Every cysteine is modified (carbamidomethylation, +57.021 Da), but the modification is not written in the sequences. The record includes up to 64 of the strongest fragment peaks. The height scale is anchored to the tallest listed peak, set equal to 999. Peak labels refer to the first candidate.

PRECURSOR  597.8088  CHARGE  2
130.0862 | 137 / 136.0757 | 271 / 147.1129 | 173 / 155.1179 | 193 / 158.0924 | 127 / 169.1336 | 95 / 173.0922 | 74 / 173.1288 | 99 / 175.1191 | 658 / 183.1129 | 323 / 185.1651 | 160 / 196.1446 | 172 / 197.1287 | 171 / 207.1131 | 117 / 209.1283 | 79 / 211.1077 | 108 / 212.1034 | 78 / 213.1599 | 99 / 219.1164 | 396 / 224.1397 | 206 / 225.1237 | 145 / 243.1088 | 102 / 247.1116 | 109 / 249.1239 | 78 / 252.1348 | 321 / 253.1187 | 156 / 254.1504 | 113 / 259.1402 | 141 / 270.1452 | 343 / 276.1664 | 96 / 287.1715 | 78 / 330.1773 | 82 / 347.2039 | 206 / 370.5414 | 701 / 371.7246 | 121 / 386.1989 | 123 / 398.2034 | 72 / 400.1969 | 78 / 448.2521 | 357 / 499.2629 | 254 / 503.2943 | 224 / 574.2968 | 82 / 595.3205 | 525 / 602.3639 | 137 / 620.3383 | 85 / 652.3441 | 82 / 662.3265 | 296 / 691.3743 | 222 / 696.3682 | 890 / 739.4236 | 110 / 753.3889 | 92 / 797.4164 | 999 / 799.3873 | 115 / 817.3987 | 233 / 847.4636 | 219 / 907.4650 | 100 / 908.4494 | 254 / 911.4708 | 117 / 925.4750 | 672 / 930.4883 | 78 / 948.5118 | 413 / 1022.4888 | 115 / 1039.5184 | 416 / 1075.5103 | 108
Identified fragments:
175.12 → y1 +R
276.17 → y2 +T
347.20 → y3 +A
448.25 → y4 +T
595.32 → y5 +F
696.37 → y6 +T
797.42 → y7 +T
925.48 → y8 +Q
1039.52 → y9 +N
270.15 → b2 +[+42.0106]-LN
398.20 → b3 +Q
158.09 → y1-NH3
259.14 → y2-NH3
330.18 → y3-NH3
907.47 → y8-H2O
908.45 → y8-NH3
1022.49 → y9-NH3
252.13 → b2-H2O
253.12 → b2-NH3
173.09 → internal TA
243.11 → internal NQ
249.12 → internal TF
Assignment: [+42.0106]-LNQTTFTATR, high
PTMs: acetylation on the N-terminus | Molecular formula: C51H83N15O18 | Theoretical neutral mass: 1193.6041 Da | Mass error: -0.8 ppm | From protein: Cytochrome c oxidase subunit 2 (MT-CO2, P00403) | Position in protein: 179-188 | Taxon: Homo sapiens | Measured neutral mass: 1193.603 Da | Order not shown by the fragments: none

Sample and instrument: The sample was obtained from Homo sapiens. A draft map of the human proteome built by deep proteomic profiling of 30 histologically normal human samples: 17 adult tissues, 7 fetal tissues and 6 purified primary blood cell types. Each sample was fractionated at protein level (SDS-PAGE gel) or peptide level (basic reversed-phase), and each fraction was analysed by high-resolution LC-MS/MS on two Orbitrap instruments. Protease for the digest: trypsin. Fragmentation by HCD.